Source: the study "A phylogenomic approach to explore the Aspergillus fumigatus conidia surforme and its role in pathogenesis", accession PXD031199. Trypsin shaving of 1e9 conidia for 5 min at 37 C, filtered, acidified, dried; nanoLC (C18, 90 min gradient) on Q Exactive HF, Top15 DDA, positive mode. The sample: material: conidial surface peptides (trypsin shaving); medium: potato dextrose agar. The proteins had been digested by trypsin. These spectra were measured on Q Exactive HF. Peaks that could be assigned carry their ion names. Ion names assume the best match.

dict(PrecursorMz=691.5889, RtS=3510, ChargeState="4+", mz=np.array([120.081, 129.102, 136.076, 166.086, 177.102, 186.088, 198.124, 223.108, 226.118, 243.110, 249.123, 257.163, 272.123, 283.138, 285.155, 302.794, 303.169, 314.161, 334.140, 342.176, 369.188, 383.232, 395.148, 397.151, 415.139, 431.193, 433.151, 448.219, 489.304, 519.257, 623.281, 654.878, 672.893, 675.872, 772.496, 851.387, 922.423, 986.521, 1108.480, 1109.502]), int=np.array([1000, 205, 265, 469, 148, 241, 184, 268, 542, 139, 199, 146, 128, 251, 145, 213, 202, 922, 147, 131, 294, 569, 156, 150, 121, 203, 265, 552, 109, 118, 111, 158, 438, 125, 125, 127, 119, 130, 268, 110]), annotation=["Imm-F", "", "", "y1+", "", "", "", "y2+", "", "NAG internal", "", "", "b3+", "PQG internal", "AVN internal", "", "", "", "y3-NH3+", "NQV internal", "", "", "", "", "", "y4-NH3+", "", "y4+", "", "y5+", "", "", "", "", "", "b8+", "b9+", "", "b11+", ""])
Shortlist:
- DGVDVEHVADAVNAGVLGNANQVAPQGF (strong, 90%)
PTMs: none
Theoretical neutral mass: 2762.3260 Da
Precursor mass error: +0.2 ppm
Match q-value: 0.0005
Order not fixed by the main ion series: D1-V3, D4-V8, D10-A11, V12-V23, P25-Q26